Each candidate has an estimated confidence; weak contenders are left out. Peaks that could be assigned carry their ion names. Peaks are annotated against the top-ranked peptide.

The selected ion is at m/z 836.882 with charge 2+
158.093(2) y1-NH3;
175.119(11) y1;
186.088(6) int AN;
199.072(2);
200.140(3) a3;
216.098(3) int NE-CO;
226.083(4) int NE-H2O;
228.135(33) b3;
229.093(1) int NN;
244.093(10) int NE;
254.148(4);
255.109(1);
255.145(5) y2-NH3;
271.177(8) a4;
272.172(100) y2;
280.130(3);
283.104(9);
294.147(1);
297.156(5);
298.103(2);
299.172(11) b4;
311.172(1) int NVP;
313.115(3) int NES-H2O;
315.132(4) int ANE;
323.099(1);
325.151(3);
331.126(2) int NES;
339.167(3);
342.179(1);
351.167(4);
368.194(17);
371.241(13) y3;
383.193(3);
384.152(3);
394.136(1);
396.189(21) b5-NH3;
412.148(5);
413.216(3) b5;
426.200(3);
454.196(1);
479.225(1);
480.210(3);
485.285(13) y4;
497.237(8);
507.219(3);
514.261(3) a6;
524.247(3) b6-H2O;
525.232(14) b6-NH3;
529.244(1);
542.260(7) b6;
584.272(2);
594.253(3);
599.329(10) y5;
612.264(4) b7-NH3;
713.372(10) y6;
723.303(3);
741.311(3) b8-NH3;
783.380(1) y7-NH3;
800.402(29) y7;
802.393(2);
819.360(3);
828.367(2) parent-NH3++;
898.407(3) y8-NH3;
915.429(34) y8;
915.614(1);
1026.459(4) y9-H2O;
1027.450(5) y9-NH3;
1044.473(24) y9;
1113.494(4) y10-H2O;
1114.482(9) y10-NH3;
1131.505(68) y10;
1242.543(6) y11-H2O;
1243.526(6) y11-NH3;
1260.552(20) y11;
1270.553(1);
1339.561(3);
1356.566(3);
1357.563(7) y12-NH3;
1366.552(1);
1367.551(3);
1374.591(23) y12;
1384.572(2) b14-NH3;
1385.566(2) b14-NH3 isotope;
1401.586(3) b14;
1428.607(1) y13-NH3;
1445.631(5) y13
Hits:
1. GGLANESEDSNNNVPR	0.99
Mods: none
Chemical formula: C65H105N23O29
Calculated mass: 1671.7449 Da
Explained intensity: 84%
Protein match: Host cell factor 2 (HCFC2, Q9Y5Z7)
Location: 143-158
Protein's organism: Homo sapiens
Residues the ladder does not order: G1-L3

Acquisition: The sample derives from Homo sapiens. Acquired with HCD fragmentation.